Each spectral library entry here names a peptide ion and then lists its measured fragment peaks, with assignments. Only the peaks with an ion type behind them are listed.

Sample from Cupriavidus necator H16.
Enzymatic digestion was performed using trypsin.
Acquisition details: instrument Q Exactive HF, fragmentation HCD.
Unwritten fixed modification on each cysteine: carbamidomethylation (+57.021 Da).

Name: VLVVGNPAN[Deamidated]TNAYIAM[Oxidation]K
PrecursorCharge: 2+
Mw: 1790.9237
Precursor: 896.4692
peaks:
* [147.11,0.07] = y1
* [169.10,0.09] = internal-PA
* [171.15,0.12] = internal-VV-CO
* [185.16,0.26] = a2
* [199.14,0.11] = internal-VV
* [213.16,1.00] = b2
* [256.17,0.08] = internal-VVG
* [271.14,0.13] = internal-VGN
* [294.15,0.14] = y2
* [301.19,0.06] = y3-CH4SO
* [312.23,0.73] = b3
* [365.19,0.31] = y3
* [369.25,0.15] = internal-LVVG
* [370.21,0.13] = internal-VVGN
* [383.30,0.07] = a4
* [411.30,0.06] = b4
* [468.32,0.06] = b5
* [478.27,0.16] = y4
* [554.37,0.04] = a6
* [565.33,0.13] = b6-NH3
* [573.79,0.05] = y11-CH4SO^2+
* [582.36,0.10] = b6
* [596.79,0.04] = y11-H2O^2+
* [605.79,0.26] = y11^2+
* [641.33,0.12] = y5
* [662.81,0.05] = y12^2+
* [712.37,0.13] = y6
* [826.41,0.07] = y7
* [863.46,0.05] = y8-CH4SO
* [927.46,0.15] = y8
* [978.49,0.10] = y9-CH4SO
* [1042.49,0.29] = y9
* [1049.52,0.04] = y10-CH4SO
* [1113.53,0.11] = y10
* [1146.58,0.41] = y11-CH4SO
* [1192.57,0.07] = y11-H2O
* [1193.56,0.05] = y11-NH3
* [1210.58,0.93] = y11
* [1260.63,0.07] = y12-CH4SO
* [1317.65,0.20] = y13-CH4SO
* [1324.62,0.14] = y12
* [1381.65,0.37] = y13
* [1416.71,0.06] = y14-CH4SO
* [1480.71,0.15] = y14
Confidence in the match: 98%